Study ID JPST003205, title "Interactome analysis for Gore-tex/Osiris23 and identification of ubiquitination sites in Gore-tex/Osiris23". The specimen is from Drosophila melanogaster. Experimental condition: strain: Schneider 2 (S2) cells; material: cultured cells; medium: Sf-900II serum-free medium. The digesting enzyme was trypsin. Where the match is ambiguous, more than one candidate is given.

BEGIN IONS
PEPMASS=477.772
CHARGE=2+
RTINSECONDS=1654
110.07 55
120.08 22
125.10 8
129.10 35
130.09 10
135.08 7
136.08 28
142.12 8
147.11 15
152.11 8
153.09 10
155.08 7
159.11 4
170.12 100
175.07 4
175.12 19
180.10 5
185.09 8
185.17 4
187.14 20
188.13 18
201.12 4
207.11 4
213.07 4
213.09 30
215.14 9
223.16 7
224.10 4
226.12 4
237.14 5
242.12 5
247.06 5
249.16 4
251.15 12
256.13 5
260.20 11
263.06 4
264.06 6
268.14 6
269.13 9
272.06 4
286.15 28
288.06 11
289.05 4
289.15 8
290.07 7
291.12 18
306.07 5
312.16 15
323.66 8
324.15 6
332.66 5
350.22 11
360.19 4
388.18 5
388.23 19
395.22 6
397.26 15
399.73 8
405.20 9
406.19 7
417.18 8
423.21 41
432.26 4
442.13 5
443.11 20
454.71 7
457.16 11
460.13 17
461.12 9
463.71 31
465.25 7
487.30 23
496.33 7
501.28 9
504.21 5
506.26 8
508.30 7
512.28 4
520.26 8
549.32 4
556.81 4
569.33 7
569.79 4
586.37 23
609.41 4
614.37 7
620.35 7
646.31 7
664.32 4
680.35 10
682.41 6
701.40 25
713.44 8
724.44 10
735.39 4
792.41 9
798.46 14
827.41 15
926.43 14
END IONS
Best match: GVPDVVAAAR (strong, 90%)
Elemental formula: C41H71N13O13
Calculated monoisotopic mass: 953.5294 Da
Explained intensity: 15%
Bond coverage: 6 of 9
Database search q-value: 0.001
Source protein: Guanine nucleotide-binding protein-like 3 homolog (Ns1, Q8MT06)
Residues: 393-402
Measured neutral mass: 953.529 Da
Fragment matches: 129.10 is a2; 701.40 is y7; 586.37 is y6; 487.30 is y5; 175.12 is y1; 388.23 is y4; 798.46 is y8; 399.73 is y8 2+